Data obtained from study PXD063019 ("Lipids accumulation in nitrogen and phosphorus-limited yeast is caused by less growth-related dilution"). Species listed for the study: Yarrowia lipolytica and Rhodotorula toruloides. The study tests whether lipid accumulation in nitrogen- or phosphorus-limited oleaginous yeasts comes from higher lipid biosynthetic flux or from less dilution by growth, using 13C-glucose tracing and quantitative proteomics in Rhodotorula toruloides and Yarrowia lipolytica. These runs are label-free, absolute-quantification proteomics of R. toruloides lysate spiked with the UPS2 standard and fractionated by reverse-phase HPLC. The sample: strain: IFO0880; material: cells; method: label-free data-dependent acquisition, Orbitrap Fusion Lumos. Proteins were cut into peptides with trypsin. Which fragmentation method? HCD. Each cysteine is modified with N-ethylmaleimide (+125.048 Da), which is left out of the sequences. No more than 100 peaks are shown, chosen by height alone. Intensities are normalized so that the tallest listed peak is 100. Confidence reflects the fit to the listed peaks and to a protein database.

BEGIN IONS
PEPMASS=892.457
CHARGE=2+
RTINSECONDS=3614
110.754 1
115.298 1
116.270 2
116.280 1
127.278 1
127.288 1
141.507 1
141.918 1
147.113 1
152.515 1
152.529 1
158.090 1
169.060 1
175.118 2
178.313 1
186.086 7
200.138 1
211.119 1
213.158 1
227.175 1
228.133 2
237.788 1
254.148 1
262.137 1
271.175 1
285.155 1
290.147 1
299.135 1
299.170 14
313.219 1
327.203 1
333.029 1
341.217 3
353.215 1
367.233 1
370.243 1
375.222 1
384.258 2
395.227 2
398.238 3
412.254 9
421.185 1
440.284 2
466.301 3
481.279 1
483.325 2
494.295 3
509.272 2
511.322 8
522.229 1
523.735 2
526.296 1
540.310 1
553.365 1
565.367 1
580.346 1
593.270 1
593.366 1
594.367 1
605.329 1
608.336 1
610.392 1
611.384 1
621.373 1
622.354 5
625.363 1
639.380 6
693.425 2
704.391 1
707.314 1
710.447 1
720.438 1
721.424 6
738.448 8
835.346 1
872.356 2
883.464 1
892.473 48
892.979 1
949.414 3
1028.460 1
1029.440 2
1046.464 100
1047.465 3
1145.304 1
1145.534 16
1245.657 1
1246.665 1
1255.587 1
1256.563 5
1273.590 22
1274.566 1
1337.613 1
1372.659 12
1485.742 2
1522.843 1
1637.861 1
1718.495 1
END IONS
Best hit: ANLLVQVPGGQNATMDR
Conf.: 99%
Other possibilities: none close
Molecular formula: C74H126N24O25S
Calculated mass: 1782.9047 Da
Backbone bonds with an ion: 13 of 16
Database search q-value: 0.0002
Precursor neutral mass: 1782.899 Da
Fragment annotation:
175.12: y(1)
290.15: y(2)
421.19: y(3)
522.23: y(4)
593.27: y(5)
707.31: y(6)
949.41: y(9)
1046.46: y(10)
523.74: y(10)++
1145.53: y(11)
1273.59: y(12)
1372.66: y(13)
1485.74: y(14)
186.09: b(2)
299.17: b(3)
412.25: b(4)
511.32: b(5)
639.38: b(6)
738.45: b(7)
1028.46: y(10)-H2O
1029.44: y(10)-NH3
1255.59: y(12)-H2O
1256.56: y(12)-NH3
169.06: b(2)-NH3
395.23: b(4)-NH3
494.30: b(5)-NH3
621.37: b(6)-H2O
622.35: b(6)-NH3
720.44: b(7)-H2O
721.42: b(7)-NH3
1245.66: b(13)-NH3
158.09: a(2)
271.18: a(3)
384.26: a(4)
483.33: a(5)
611.38: a(6)
200.14: int NL-CO
213.16: int LV
227.18: int LL
228.13: int NL
254.15: int VPG
327.20: int VQV
341.22: int NLL
440.28: int NLLV
1047.47: y(10) isotope
1246.67: b(13)-NH3 isotope